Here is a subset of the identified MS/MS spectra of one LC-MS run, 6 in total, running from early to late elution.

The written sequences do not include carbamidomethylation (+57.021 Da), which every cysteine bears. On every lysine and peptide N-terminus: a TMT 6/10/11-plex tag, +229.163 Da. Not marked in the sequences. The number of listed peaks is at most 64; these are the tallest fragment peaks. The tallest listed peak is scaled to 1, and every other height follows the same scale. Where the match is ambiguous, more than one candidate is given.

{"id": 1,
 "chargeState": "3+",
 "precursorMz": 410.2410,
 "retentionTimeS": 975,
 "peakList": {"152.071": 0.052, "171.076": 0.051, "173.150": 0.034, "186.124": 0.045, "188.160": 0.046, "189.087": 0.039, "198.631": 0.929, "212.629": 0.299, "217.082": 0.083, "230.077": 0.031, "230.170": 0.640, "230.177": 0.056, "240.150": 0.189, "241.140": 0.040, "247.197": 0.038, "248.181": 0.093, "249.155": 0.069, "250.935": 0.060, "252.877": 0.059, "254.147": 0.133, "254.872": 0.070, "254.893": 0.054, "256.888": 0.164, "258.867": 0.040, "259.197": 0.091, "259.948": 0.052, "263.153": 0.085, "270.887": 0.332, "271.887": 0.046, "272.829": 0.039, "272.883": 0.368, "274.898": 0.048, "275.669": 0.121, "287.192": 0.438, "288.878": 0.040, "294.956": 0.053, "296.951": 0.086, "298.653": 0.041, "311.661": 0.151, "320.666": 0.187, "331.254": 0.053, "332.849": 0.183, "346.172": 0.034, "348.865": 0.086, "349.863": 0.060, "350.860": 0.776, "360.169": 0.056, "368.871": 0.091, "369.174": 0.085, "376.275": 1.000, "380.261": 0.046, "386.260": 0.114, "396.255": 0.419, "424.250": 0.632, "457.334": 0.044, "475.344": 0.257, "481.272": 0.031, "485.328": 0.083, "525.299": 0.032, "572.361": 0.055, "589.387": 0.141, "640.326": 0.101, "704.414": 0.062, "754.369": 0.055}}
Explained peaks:
376.275	y1 +K
475.344	y2 +V
589.387	y3 +N
704.414	y4 +D
287.192	b1 +G
424.250	b2 +H
212.629	b2^2+
525.299	b3 +T
263.153	b3^2+
640.326	b4 +D
320.666	b4^2+
754.369	b5 +N
457.334	y2-18
572.361	y3-17
254.147	b3-18^2+
311.661	b4-18^2+
369.174	b5-17^2+
259.197	a1
396.255	a2
189.087	internal-TD-28
217.082	internal-TD
230.077	internal-DN
230.170	intact tag
Match: GHTDNVK (high)
Bonds covered: 6 of 6
Observed mass: 1227.701 Da

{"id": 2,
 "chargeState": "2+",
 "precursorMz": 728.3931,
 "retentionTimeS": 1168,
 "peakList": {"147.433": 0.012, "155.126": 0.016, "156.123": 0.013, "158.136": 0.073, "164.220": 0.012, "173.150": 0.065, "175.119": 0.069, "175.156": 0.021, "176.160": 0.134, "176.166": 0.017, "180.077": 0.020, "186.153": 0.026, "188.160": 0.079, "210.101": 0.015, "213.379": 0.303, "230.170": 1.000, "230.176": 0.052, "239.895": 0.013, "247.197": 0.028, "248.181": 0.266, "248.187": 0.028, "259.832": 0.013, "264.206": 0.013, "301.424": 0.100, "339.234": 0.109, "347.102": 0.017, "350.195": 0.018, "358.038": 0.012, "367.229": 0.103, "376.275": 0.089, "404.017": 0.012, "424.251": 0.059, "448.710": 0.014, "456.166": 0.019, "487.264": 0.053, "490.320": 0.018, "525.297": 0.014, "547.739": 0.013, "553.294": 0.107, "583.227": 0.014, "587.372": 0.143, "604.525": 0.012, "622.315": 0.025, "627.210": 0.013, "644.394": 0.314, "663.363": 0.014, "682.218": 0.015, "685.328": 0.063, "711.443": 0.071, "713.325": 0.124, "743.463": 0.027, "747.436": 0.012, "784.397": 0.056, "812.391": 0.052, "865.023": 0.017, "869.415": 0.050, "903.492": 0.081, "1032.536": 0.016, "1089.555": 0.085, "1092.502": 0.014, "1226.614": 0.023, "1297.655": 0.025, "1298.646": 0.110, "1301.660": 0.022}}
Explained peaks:
376.275	y1 +K
490.320	y2 +N
587.372	y3 +P
644.394	y4 +G
743.463	y5 +V
903.492	y6 +C
1032.536	y7 +E
1089.555	y8 +G
367.229	b1 +H
424.251	b2 +G
553.294	b3 +E
713.325	b4 +C
812.391	b5 +V
869.415	b6 +G
339.234	a1
525.297	a3
685.328	a4
784.397	a5
347.102	internal-GEC
230.170	intact tag
Match: HGECVGPNK (high)
Bonds covered: 8 of 8
Observed mass: 1454.772 Da

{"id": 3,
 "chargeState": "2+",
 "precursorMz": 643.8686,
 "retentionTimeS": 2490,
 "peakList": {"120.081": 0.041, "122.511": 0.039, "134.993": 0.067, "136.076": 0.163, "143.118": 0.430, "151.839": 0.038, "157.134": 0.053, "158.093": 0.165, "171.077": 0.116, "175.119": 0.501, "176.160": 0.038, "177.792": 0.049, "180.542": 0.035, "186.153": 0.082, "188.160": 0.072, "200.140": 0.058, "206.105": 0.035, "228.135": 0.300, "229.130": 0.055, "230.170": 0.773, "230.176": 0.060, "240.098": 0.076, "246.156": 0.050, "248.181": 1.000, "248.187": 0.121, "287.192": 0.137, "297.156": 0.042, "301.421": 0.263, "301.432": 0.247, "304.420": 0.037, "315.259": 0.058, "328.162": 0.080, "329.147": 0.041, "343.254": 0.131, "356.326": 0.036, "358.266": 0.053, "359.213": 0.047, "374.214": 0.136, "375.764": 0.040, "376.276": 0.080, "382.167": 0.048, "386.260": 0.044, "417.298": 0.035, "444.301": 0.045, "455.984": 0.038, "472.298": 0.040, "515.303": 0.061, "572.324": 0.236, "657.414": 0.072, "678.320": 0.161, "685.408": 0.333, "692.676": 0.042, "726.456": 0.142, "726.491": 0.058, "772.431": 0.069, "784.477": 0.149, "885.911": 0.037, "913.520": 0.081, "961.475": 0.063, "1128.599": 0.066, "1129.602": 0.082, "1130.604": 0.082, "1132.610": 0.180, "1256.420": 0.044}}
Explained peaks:
175.119	y1 +R
246.156	y2 +A
374.214	y3 +Q
772.431	y7
287.192	b1 +G
386.260	b2 +V
515.303	b3 +E
572.324	b4 +G
685.408	b5 +L
784.477	b6 +V
913.520	b7 +E
158.093	y1-17
229.130	y2-17
358.266	a2
657.414	a5
329.147	internal-EQA
230.170	intact tag
Match: GVEGLVEQAR (high)
Bonds covered: 9 of 9
Observed mass: 1285.723 Da

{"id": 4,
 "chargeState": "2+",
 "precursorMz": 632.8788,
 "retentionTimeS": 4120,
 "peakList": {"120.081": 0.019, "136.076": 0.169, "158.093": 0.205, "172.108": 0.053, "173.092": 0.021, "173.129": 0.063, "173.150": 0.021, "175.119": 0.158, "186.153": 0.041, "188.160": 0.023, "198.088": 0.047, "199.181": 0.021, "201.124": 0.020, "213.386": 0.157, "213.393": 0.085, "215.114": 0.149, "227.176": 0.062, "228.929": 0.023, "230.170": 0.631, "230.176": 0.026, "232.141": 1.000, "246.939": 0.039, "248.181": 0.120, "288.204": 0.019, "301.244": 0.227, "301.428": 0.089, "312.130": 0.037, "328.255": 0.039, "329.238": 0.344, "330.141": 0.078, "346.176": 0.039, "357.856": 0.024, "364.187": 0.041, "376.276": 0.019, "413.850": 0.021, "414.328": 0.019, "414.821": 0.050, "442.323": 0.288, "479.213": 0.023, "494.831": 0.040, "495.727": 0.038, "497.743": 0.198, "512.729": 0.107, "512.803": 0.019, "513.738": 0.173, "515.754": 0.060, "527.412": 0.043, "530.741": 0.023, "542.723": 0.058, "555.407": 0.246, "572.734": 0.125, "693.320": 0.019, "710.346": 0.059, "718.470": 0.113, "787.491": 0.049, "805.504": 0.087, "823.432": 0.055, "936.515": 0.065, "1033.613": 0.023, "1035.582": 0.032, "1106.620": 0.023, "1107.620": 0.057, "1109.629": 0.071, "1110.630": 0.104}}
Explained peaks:
175.119	y1 +R
232.141	y2 +G
710.346	y6
823.432	y7 +L
936.515	y8 +L
329.238	b1 +V
442.323	b2 +L
555.407	b3 +L
718.470	b4 +Y
805.504	b5 +S
1033.613	b7 +LD
158.093	y1-17
215.114	y2-17
330.141	y3-17
693.320	y6-17
787.491	b5-18
301.244	a1
414.328	a2
527.412	a3
173.129	internal-SL-28
199.181	internal-LL-28
201.124	internal-SL
227.176	internal-LL
346.176	internal-LYS-18
364.187	internal-LYS
479.213	internal-YSLD
136.076	immonium Y
230.170	intact tag
Match: VLLYSLDGR (high)
Bonds covered: 7 of 8
Observed mass: 1263.743 Da

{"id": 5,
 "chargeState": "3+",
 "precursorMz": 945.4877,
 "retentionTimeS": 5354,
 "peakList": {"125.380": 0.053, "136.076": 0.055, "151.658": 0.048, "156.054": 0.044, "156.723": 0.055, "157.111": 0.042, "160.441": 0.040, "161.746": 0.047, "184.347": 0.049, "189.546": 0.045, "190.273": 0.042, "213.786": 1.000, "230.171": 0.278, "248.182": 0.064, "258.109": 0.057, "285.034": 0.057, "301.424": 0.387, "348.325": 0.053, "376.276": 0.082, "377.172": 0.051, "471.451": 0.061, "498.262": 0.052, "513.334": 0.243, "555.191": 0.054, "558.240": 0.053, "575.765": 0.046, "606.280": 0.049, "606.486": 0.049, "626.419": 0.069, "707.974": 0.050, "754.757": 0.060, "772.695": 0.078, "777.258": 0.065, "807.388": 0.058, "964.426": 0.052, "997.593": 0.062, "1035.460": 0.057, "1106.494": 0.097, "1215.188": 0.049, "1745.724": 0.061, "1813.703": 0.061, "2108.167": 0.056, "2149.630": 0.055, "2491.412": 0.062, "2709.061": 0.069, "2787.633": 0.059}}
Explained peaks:
376.276	y1 +K
513.334	y2 +H
626.419	y3 +L
997.593	y6 +EEI
606.280	b3 +ESC
964.426	b6 +TQE
1035.460	b7 +A
1106.494	b8 +A
136.076	immonium Y
230.171	intact tag
Match: ESCTQEAAALQQQYEEILHK (fairly high)
Bonds covered: 8 of 19
Observed mass: 2833.441 Da

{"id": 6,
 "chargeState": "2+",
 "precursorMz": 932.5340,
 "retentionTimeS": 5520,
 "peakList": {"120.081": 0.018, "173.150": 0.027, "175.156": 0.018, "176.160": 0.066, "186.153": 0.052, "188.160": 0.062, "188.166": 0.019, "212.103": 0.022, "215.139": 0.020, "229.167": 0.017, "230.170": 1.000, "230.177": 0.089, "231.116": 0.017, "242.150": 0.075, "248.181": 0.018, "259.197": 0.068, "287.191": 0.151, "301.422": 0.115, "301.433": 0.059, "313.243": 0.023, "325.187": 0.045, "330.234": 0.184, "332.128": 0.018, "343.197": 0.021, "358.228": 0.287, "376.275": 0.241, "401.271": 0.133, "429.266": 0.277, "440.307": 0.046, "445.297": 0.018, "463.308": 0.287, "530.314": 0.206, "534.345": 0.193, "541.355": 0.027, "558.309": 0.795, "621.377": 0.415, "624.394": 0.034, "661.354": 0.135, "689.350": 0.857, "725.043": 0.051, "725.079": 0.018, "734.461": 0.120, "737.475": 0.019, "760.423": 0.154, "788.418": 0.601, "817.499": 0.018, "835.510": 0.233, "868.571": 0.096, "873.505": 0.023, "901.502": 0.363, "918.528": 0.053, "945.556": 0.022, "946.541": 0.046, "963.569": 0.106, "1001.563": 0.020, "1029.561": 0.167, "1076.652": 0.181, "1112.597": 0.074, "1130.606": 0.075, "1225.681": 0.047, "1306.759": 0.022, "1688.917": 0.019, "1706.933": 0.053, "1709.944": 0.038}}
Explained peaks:
376.275	y1 +K
463.308	y2 +S
534.345	y3 +A
621.377	y4 +S
734.461	y5 +I
835.510	y6 +T
963.569	y7 +Q
1076.652	y8 +L
1306.759	y10 +MV
287.191	b1 +G
358.228	b2 +A
429.266	b3 +A
558.309	b4 +E
689.350	b5 +M
788.418	b6 +V
901.502	b7 +L
1029.561	b8 +Q
1130.606	b9 +T
445.297	y2-18
817.499	y6-18
945.556	y7-18
946.541	y7-17
530.314	y8-17^2+
1112.597	b9-18
1225.681	b10-18
259.197	a1
330.234	a2
401.271	a3
661.354	a5
760.423	a6
873.505	a7
1001.563	a8
215.139	internal-TI
231.116	internal-MV
242.150	internal-LQ
325.187	internal-LQT-18
332.128	internal-AEM
343.197	internal-LQT
230.170	intact tag
Match: GAAEMVLQTISASK (high)
Bonds covered: 13 of 13
Observed mass: 1863.053 Da

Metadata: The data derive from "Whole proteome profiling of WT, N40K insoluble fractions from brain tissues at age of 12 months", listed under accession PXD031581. The sample was obtained from Mus musculus. Sample conditions: run type: fraction series; material: hippocampus; time: 12 months of age; extract: RIPA-insoluble fraction (8 M urea, 2% SDS); tmt mix: wild type and N40K transgenic; fraction: 34. Protein digestion was performed with trypsin. Spectra were acquired by HCD fragmentation; the instrument was Q Exactive HF.